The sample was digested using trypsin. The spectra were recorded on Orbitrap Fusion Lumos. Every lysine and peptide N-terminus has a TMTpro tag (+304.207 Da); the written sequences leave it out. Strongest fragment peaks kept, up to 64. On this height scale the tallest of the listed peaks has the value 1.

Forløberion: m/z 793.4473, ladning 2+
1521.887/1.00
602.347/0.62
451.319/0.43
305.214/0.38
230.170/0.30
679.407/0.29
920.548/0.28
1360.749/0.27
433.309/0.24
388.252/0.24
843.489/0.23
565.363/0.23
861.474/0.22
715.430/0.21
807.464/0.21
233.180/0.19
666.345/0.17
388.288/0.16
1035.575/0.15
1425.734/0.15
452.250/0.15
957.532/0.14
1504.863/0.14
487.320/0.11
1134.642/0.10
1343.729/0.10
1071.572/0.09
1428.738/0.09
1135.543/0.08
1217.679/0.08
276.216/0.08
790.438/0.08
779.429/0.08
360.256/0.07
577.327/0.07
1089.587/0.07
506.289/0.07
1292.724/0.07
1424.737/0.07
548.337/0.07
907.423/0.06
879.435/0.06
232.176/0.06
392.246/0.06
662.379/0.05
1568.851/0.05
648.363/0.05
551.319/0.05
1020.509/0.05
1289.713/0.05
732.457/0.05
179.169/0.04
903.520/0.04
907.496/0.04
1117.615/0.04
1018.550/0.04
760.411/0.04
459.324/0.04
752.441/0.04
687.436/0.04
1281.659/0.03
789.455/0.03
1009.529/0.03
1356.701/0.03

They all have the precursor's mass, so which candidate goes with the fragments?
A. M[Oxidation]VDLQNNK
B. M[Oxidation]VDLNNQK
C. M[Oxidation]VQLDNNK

M[Oxidation]VDLQNNK, listed as A. b and y ion matches: 11 for A, 9 for B and 8 for C.

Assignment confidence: 0.99
Marked peaks:
305.214: tag ion
433.309: y1-H2O+
451.319: y1+
452.250: b1+
487.320: b2-CH4SO+
548.337: y2-NH3+
551.319: b2+
565.363: y2+
602.347: b3-CH4SO+
662.379: y3-NH3+
666.345: b3+
679.407: y3+
715.430: b4-CH4SO+
779.429: b4+
789.455: y4-H2O+
790.438: y4-NH3+
807.464: y4+
843.489: b5-CH4SO+
903.520: y5-NH3+
920.548: y5+
957.532: b6-CH4SO+
1018.550: y6-NH3+
1035.575: y6+
1071.572: b7-CH4SO+
1117.615: y7-NH3+
1134.642: y7+